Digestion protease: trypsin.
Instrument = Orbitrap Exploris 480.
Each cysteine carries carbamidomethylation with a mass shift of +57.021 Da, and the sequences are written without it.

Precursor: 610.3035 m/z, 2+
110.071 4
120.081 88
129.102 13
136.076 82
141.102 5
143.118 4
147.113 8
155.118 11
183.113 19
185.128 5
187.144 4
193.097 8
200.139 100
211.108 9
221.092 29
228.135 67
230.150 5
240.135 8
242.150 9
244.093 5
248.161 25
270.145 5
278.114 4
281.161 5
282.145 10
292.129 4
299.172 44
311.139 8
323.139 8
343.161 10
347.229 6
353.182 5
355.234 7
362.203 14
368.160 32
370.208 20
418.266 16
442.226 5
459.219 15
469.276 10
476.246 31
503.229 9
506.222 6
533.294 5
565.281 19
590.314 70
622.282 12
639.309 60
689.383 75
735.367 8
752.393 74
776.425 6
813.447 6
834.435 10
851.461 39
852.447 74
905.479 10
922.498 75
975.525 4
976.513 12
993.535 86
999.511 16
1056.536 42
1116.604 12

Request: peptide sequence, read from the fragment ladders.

The precursor ion at m/z 610.3035 carries charge 2+, so its neutral mass is 1218.592 Da.

In the y series, reading runs from the C-terminus and begins at water plus a proton (19.018):
y1 147.113: +128.095 = K
y2 248.161: +101.048 = T
y3 347.229: +99.068 = V
y4 418.266: +71.037 = A
y5 533.294: +115.028 = D
y6 590.314: +57.020 = G
y7 689.383: +99.069 = V
y8 852.447: +163.064 = Y
y9 999.511: +147.064 = F
y10 1056.536: +57.025 = G
From the last y ion to the intact peptide (MH+): 163.06 = Y

b series, N-terminal residue first, counted from a proton (1.007):
b2 221.092: +220.085 = perhaps G + Y (order unknown)
b3 368.160: +147.068 = F

Peptide match YGFYVGDAVTK; calc. mass 1218.592 Da.

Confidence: 99%
Fragment ions: 120.081 (Imm-F); 129.102 (y1-H2O); 136.076 (Imm-Y); 147.113 (y1); 193.097 (a2); 221.092 (b2); 230.150 (y2-H2O); 244.093 (int(GDA)); 248.161 (y2); 343.161 (int(VGDA)); 347.229 (y3); 368.160 (b3); 418.266 (y4); 533.294 (y5); 590.314 (y6); 689.383 (y7); 834.435 (y8-H2O); 852.447 (y8); 999.511 (y9); 1056.536 (y10)